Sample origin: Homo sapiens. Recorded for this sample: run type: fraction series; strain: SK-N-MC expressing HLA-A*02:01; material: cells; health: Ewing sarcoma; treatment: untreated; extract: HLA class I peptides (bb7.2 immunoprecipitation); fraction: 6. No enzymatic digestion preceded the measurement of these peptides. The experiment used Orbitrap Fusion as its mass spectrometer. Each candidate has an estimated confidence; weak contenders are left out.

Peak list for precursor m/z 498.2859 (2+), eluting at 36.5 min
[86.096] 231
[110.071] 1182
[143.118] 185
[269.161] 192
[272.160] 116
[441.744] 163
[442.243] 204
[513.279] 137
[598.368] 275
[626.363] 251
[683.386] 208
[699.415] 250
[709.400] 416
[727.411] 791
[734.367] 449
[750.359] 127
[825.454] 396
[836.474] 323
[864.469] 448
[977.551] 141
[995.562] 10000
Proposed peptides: {"AVDRAITHL": "99%"}
Modified residues: none | Molecular formula: C43H74N14O13 | Cleavages seen: 6 of 8 | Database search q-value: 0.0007 | Protein: Heterogeneous nuclear ribonucleoprotein L (HNRNPL, P14866) | Position in protein: 431-439 | Stretches of unproven order: A1-V2, D3-R4
Fragment matches: 995.562 = parent, 110.071 = imm(H), 727.411 = b7, 864.469 = b8, 709.400 = b7-H2O, 825.454 = y7, 836.474 = a8, 598.368 = a6, 626.363 = b6, 699.415 = a7, 86.096 = imm(L/I), 442.243 = b4, 269.161 = y2, 143.118 = a2, 513.279 = b5